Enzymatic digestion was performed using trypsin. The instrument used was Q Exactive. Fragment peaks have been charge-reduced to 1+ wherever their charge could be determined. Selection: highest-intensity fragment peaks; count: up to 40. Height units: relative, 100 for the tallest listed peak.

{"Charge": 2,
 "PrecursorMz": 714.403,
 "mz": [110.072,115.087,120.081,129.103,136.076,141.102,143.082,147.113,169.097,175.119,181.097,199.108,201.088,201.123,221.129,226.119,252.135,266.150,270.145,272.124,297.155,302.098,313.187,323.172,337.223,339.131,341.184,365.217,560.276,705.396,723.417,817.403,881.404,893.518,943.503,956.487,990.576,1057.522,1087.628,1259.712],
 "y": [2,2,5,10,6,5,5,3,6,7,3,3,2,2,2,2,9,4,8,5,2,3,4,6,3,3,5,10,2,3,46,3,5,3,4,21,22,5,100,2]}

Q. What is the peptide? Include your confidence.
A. APTAPPAVPPGPLSR
Estimated confidence: secure

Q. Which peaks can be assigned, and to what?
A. y1 at 175.12, y7 at 723.42, y9 at 893.52, y10 at 990.58, y11 at 1087.63, y13 at 1259.71, b2 at 169.10, b3 at 270.15, b4 at 341.18, b8 at 705.40, b3-H2O at 252.14, b4-H2O at 323.17, a2 at 141.10, a4 at 313.19, internal PT-H2O at 181.10, internal PT at 199.11, internal LS at 201.12, internal APP at 266.15, internal PPAV at 365.22

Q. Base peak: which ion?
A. m/z 1087.628, ion y11, the last 11 residues (PPAVPPGPLSR), charge 1+.

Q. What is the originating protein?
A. Cilia- and flagella-associated protein 36 (Tb10.70.1130, Q38B23), residues 284 to 298.